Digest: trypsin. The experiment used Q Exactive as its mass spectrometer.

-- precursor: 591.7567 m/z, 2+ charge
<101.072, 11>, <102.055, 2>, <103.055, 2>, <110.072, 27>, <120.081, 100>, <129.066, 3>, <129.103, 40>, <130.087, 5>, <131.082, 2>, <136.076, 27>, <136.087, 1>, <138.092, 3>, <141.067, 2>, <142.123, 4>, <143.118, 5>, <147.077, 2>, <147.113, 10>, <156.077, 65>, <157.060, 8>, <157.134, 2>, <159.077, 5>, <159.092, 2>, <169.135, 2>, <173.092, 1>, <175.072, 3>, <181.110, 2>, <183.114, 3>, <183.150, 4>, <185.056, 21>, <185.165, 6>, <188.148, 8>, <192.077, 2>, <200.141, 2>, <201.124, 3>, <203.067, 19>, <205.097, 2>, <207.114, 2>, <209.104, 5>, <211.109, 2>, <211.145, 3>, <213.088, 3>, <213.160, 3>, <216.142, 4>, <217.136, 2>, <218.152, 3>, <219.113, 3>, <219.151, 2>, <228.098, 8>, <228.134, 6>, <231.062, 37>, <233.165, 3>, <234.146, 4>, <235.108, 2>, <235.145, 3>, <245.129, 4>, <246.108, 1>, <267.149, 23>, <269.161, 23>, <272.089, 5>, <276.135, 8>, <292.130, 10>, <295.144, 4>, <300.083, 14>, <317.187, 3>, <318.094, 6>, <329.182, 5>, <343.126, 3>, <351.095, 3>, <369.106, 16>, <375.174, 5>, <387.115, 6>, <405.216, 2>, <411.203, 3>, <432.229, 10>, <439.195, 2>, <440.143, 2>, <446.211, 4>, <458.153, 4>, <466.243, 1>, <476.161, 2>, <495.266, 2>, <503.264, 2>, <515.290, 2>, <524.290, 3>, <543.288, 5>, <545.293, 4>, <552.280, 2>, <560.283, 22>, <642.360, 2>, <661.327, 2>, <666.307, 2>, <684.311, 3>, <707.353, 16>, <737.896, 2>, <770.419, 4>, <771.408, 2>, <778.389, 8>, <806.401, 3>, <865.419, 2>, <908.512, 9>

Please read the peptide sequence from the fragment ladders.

Precursor at m/z 591.7567 and 2+, hence neutral mass 1181.499 Da.

y series (read from the C-terminus; start 19.018, water plus a proton):
y1 156.077: +137.059 = H
y2 269.161: +113.084 = L/I
y3 432.229: +163.068 = Y
y4 503.264: +71.035 = A
y5 560.283: +57.019 = G
y6 707.353: +147.070 = F
y7 778.389: +71.036 = A
y8 865.419: +87.030 = S
Taking the last y ion from MH+ leaves 317.09 = a gap that this step does not resolve

b series, reading in from the N-terminus, initial value a proton (1.007):
b2 231.062: +230.055 = possibly D + D
b3 318.094: +87.032 = S
b5 476.161: +158.067 = possibly A + S, or G + T (order not shown)

That gives [230.055]SSAFGAYLH; these steps do not settle the rest. L = Leu or Ile.

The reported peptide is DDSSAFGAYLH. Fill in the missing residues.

DD accounts for the 230.055 gap (calc. 230.054).
Whole peptide: calculated 1181.499 Da, measured 1181.499.

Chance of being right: 99%
Marked peaks: {"y1 +H": 156.08, "y2 +L": 269.16, "y3 +Y": 432.23, "y4 +A": 503.26, "y5 +G": 560.28, "y6 +F": 707.35, "y7 +A": 778.39, "y8 +S": 865.42, "b2 +DD": 231.06, "b3 +S": 318.09, "b5 +SA": 476.16, "b3-H2O": 300.08, "b4-H2O": 387.12, "b5-H2O": 458.15, "a2": 203.07, "internal-GA-CO": 101.07, "internal-GA": 129.07, "internal-SA-CO": 131.08, "internal-SA-H2O": 141.07, "internal-SS-CO": 147.08, "internal-SS-H2O": 157.06, "internal-SA": 159.08, "internal-SS": 175.07, "internal-FG": 205.10, "internal-AY-CO": 207.11, "internal-AF": 219.11, "internal-SSA-H2O": 228.10, "internal-AY": 235.11, "internal-SSA": 246.11, "internal-AFG": 276.14, "internal-GAY": 292.13, "internal-GAYL": 405.22, "internal-FGAY": 439.20, "immonium H": 110.07, "immonium F": 120.08, "immonium Y": 136.08}